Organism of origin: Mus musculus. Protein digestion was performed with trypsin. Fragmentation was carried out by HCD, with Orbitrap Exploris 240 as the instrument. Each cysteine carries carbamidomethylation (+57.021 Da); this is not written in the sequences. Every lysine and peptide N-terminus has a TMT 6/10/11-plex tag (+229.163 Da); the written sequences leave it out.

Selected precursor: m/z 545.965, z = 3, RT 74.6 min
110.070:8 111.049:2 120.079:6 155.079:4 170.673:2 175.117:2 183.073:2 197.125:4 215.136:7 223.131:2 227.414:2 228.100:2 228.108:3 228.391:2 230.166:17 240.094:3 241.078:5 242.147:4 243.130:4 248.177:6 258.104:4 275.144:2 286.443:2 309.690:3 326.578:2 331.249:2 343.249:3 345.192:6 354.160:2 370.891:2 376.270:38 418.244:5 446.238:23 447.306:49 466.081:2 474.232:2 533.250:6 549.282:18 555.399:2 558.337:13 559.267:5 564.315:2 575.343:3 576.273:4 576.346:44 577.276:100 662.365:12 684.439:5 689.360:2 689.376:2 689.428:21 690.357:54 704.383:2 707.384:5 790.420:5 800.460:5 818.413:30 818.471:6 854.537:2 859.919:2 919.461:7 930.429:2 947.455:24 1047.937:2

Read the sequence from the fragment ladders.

In neutral form, the 3+ precursor at m/z 545.965 has a mass of 1634.873 Da.

y ladder, starting at 19.018 for water plus a proton, read from the C-terminus:
y1 376.270: +357.252 = K(+229.16)
y2 447.306: +71.036 = A
y3 576.346: +129.040 = E
y4 689.428: +113.082 = L/I
y5 818.471: +129.043 = E
Delta (MH+ - last y): 817.41 = a gap that this step does not resolve

Series: b; read from: N-terminus; start: a proton (1.007):
b1 345.192: +344.185 = D with the terminal +229.16
b2 446.238: +101.046 = T
b3 577.276: +131.038 = M
b4 690.357: +113.081 = L/I
b5 818.413: +128.056 = Q
b6 947.455: +129.042 = E

Peptide: DTMLQELEAK | calculated mass: 1634.896 Da. Caveat: nothing in these steps tells L from I.

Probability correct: 99%
Marked peaks:
b_3 577.276
b_4 690.357
y_2 447.306
y_3 576.346
y_1 376.270
b_5 818.413
b_6 947.455
b_2 446.238
y_4 689.428
a_3 549.282
intact tag 230.166
y_3-H2O 558.337
a_4 662.365
internal EL-CO 215.136
a_6 919.461
y_5 818.471
b_1 345.192
a_2 418.244
a_5 790.420
b_3-H2O 559.267
y_5-H2O 800.460
internal QE 258.104
internal LQ 242.147
internal EL 243.130
internal QE-H2O 240.094
b_6-NH3 930.429
internal TMLQ 474.232